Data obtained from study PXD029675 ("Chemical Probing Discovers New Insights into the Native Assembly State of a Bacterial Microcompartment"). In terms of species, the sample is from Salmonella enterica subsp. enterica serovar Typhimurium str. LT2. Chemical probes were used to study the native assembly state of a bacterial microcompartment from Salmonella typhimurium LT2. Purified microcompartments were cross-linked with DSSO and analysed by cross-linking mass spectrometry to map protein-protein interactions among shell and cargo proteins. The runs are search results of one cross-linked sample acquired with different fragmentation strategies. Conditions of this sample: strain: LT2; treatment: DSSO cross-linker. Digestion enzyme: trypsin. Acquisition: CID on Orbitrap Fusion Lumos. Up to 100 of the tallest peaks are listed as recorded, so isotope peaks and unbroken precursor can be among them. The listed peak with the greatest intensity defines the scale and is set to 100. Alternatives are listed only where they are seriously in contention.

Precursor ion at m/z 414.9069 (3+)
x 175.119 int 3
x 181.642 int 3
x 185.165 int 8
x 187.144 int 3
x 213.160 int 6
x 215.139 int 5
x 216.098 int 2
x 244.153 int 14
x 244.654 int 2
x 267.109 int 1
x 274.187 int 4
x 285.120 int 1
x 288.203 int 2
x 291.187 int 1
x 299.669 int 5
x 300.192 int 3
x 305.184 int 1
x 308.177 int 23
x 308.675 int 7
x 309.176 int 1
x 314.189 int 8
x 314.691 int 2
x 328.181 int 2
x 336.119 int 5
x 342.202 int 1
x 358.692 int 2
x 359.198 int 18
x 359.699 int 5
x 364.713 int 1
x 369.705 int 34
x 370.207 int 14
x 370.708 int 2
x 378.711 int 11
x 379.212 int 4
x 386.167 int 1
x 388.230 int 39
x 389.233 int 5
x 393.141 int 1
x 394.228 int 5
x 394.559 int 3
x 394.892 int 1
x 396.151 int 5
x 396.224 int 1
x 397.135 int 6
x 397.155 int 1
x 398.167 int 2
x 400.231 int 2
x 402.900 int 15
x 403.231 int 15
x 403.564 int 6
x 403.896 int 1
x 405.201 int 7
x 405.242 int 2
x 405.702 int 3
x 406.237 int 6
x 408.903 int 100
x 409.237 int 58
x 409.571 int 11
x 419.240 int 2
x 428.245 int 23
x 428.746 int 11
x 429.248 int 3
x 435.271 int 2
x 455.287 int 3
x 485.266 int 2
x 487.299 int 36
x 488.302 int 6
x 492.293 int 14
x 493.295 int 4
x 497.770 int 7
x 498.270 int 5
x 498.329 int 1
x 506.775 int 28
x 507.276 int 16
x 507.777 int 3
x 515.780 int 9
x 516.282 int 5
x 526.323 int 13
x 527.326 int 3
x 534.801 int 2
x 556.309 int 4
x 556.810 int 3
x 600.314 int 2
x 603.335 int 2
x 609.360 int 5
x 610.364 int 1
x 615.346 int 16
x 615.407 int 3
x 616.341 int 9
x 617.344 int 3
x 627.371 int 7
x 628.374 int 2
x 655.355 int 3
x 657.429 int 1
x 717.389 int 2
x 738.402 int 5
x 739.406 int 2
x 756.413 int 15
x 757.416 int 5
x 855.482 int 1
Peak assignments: y1 at 175.119; y2 at 274.187; y3 at 388.230; y4 at 487.299; y4^2+ at 244.153; y5 at 616.341; y5^2+ at 308.675; y6 at 717.389; y6^2+ at 359.198; y9^2+ at 515.780; b2 at 213.160; b3 at 342.202; b4 at 455.287; b5 at 526.323; b6 at 627.371; b7 at 756.413; b8 at 855.482; y5-H2O^2+ at 299.669; y9-H2O^2+ at 506.775; y10-H2O^2+ at 556.309; b6-H2O at 609.360; b7-H2O at 738.402; a2 at 185.165; a5 at 498.329; prec-H2O^3+ at 408.903; y4^2+ iso1 at 244.654; y5^2+ iso1 at 309.176; y6^2+ iso1 at 359.699; y3 iso1 at 389.233; prec-H2O^3+ iso1 at 409.237; prec-H2O^3+ iso2 at 409.571; y4 iso1 at 488.302; y9-H2O^2+ iso1 at 507.276; y9-H2O^2+ iso2 at 507.777; y9^2+ iso1 at 516.282; b5 iso1 at 527.326; y10-H2O^2+ iso1 at 556.810; b6-H2O iso1 at 610.364; y5 iso1 at 617.344; b6 iso1 at 628.374; b7-H2O iso1 at 739.406; b7 iso1 at 757.416
Assignment: LVELATEVNVR
Certainty: 0.99
PTMs: none | Molecular formula: C54H95N15O18 | Calculated monoisotopic mass: 1241.6980 Da | Mass error: +0.7 ppm | Share of listed intensity explained: 60% | Neutral mass: 1241.699 Da